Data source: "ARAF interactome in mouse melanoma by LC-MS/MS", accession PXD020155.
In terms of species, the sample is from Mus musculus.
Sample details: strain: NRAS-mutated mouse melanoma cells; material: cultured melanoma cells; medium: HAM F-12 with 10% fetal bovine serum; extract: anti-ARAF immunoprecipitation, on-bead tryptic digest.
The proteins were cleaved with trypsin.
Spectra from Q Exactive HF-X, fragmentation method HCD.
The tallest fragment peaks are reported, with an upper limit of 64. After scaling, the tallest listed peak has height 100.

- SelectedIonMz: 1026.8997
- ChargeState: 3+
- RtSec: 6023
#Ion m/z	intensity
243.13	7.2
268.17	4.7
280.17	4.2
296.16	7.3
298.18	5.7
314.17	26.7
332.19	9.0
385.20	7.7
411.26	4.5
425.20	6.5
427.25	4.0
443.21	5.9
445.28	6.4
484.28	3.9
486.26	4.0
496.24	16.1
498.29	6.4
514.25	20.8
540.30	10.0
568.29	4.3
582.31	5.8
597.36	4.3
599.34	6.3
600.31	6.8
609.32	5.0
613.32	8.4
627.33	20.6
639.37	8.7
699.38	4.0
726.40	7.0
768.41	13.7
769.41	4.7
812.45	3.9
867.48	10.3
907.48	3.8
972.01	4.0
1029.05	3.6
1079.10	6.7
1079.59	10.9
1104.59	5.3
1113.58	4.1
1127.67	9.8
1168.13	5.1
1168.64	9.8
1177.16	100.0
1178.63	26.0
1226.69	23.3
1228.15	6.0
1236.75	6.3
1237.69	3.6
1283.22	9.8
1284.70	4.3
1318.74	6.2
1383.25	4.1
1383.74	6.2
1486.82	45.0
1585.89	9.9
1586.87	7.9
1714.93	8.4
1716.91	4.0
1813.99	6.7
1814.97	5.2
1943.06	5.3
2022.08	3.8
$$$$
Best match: EALEALVPVTIEVEVPFDLHRYIIGQK
Confidence: almost certain
Molecular formula: C143H228N34O41 | Calculated monoisotopic mass: 3077.6801 Da | Precursor error: -0.9 ppm | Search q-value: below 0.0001 | Source protein: Vigilin (Hdlbp, Q8VDJ3) | Position in protein: 965-991 | Neutral mass: 3077.677 Da | Residues whose order the peaks leave open: E1-L3, P8-V9, T10-I11, P16-D18, L19-I23, G25-K27
Peak assignments:
y20^2 1177.16
y12 1486.82
b3 314.17
y21^2 1226.69
b5 514.25
b6 627.33
b5-H2O 496.24
y18^2 isotope 1079.59
internal-PVTIE 540.30
y13 1585.89
y9 1127.67
y20-NH3^2 1168.64
y22^2 1283.22
y3 332.19
internal-PVTIEV 639.37
y14 1714.93
internal-ALEA 385.20
b3-H2O 296.16
internal-LE 243.13
b7 726.40
y15 1813.99
y18^2 1079.10
b4-H2O 425.20
y4 445.28
a6 599.34
y23^2 1318.74
b4 443.21
internal-PVT 298.18
y16 1943.06
y20-H2O^2 1168.13
b6-H2O 609.32
internal-PVTI 411.26
internal-PVT-H2O 280.17
y24^2 1383.25
y16^2 972.01
internal-LEAL 427.25
a5 486.26